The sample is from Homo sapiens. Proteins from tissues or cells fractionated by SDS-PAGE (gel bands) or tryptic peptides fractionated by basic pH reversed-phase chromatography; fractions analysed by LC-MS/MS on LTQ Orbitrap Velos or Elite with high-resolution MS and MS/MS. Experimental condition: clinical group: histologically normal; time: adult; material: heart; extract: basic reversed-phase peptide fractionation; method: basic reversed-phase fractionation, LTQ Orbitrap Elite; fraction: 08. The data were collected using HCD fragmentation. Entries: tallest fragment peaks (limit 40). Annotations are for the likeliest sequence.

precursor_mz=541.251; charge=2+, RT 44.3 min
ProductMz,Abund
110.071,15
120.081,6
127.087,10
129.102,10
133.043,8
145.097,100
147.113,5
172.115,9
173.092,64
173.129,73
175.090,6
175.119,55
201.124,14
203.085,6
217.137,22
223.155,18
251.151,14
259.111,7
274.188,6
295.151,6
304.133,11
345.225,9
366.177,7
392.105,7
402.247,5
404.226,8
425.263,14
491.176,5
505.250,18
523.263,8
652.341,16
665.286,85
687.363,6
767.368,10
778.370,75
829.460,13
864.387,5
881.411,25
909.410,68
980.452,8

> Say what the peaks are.
175.119 (y1 +R) | 274.188 (y2 +V) | 345.225 (y3 +A) | 665.286 (y5 +C[Carbamidomethyl]C[Carbamidomethyl]) | 778.370 (y6 +L) | 909.410 (y7 +M) | 980.452 (y8 +A) | 173.092 (b2 +TA) | 304.133 (b3 +M) | 145.097 (a2) | 175.090 (internal AM-CO) | 203.085 (internal AM) | 392.105 (internal C[Carbamidomethyl]C[Carbamidomethyl]A) | 491.176 (internal C[Carbamidomethyl]C[Carbamidomethyl]AV) | 133.043 (Imm-C(cam))

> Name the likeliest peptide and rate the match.
TAMLC[Carbamidomethyl]C[Carbamidomethyl]AVR
How sure: very strong